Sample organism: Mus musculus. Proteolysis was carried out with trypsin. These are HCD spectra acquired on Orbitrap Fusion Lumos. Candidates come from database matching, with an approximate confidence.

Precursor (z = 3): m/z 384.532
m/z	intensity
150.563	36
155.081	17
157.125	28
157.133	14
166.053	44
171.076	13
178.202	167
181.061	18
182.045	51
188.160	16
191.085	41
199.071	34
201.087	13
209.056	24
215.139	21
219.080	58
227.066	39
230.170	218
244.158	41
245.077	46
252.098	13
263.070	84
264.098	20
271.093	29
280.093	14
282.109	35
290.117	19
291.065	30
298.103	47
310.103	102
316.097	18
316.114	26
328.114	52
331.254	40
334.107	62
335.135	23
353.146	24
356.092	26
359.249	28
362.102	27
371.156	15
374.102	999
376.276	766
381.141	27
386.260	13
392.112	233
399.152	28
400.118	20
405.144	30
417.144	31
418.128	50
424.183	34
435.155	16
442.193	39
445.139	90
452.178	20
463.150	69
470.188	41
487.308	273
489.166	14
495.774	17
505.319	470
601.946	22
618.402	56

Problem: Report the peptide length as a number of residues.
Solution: It contains 8 residues.

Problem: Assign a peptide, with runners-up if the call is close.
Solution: EDM[Oxidation]AALEK[TMT6plex], secure

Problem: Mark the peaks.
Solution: 376.276: y1; 505.319: y2; 618.402: y3; 245.077: b2; 392.112: b3; 463.150: b4; 359.249: y1-17; 487.308: y2-18; 244.158: y2-18^2; 227.066: b2-18; 328.114: b3-64; 374.102: b3-18; 399.152: b4-64; 445.139: b4-18; 470.188: b5-64; 435.155: a4; 191.085: internal-M[Oxidation]A-28; 219.080: internal-M[Oxidation]A; 263.070: internal-DM[Oxidation]; 290.117: internal-M[Oxidation]AA; 334.107: internal-DM[Oxidation]A; 405.144: internal-DM[Oxidation]AA; 230.170: cleaved tag